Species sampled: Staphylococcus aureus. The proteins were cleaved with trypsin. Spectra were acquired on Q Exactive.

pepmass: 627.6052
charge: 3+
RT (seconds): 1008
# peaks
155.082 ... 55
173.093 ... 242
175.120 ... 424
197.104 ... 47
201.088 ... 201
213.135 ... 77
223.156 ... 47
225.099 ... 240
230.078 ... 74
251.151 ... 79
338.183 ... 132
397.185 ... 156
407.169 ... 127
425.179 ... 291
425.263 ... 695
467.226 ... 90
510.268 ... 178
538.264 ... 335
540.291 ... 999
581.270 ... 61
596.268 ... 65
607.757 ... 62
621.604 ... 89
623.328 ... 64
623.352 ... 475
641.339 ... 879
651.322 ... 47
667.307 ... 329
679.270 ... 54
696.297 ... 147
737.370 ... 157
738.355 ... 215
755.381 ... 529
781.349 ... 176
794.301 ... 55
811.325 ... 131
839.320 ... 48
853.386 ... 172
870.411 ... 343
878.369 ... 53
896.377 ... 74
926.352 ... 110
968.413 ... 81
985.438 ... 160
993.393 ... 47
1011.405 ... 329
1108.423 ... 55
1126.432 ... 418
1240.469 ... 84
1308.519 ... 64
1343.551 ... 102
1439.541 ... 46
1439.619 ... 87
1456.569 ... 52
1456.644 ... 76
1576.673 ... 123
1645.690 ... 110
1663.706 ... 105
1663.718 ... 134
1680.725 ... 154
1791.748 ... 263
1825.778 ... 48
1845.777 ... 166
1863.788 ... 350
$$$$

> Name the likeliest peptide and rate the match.
AESHLENDDDNTDIHR (confidence 0.99)

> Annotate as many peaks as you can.
175.120 [y1+ +R], 425.263 [y3+ +IH], 213.135 [y3++], 540.291 [y4+ +D], 641.339 [y5+ +T], 755.381 [y6+ +N], 870.411 [y7+ +D], 985.438 [y8+ +D], 607.757 [y10++ +ND], 1343.551 [y11+ +E], 1456.644 [y12+ +L], 1680.725 [y14+ +SH], 201.088 [b2+ +AE], 425.179 [b4+ +SH], 538.264 [b5+ +L], 667.307 [b6+ +E], 781.349 [b7+ +N], 896.377 [b8+ +D], 1011.405 [b9+ +D], 1126.432 [b10+ +D], 1240.469 [b11+ +N], 623.328 [y5-H2O+], 737.370 [y6-H2O+], 738.355 [y6-NH3+], 853.386 [y7-NH3+], 968.413 [y8-NH3+], 1439.619 [y12-NH3+], 1576.673 [y13-NH3+], 1663.706 [y14-NH3+], 1791.748 [y15-H2O+], 407.169 [b4-H2O+], 878.369 [b8-H2O+], 993.393 [b9-H2O+], 1108.423 [b10-H2O+], 173.093 [a2+], 397.185 [a4+], 510.268 [a5+], 621.604 [precursor-H2O+++], 197.104 [internal SH-CO], 223.156 [internal HL-CO], 225.099 [internal SH], 230.078 [internal ND], 251.151 [internal HL], 338.183 [internal SHL], 467.226 [internal ESHL]